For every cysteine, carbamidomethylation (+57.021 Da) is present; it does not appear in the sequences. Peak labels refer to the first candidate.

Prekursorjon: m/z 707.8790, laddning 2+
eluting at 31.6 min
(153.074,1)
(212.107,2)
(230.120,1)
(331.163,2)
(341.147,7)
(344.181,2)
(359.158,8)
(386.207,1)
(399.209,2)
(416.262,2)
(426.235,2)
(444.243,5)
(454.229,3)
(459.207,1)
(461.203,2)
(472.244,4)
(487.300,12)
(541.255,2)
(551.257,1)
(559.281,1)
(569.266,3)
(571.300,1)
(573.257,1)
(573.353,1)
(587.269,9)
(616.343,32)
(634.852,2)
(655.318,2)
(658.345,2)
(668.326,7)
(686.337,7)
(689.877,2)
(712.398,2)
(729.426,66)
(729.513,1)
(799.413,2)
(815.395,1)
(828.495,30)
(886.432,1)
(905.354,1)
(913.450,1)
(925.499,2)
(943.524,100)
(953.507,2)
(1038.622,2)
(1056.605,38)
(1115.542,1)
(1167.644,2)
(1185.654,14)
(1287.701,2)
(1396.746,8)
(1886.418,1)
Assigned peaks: 416.262 y3; 487.300 y4; 616.343 y5; 729.426 y6; 828.495 y7; 943.524 y8; 1056.605 y9; 1185.654 y10; 359.158 b4; 472.244 b5; 587.269 b6; 686.337 b7; 799.413 b8; 712.398 y6-NH3; 1167.644 y10-H2O; 634.852 y11-H2O²⁺; 212.107 b3-H2O; 341.147 b4-H2O; 454.229 b5-H2O; 668.326 b7-H2O; 331.163 a4; 444.243 a5; 658.345 a7; 344.181 internal TEI; 459.207 internal TEID
Proposed peptides:
* GATEIDVIEAQIR | 99%
Calculated mass: 1413.7464 Da | Precursor mass error: -2.1 ppm | Intensity explained: 88% | Backbone bonds with an ion: 8 of 12 | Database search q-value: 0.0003 | Neutral mass: 1413.743 Da | Residues the ladder does not order: G1-T3, Q11-R13

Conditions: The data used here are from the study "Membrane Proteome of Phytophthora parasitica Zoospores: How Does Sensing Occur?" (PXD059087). Sample source (organism): Phytophthora nicotianae. Sample details: material: zoospore cell body membrane fraction; time: zoospore stage; medium: V8 liquid medium, then 2% water agar for 7 days, zoospores released in water; extract: membrane-enriched (Mem-PER), SDS-PAGE gel band in-gel tryptic digest. Protease used: trypsin. Note that the instrument was timsTOF Pro.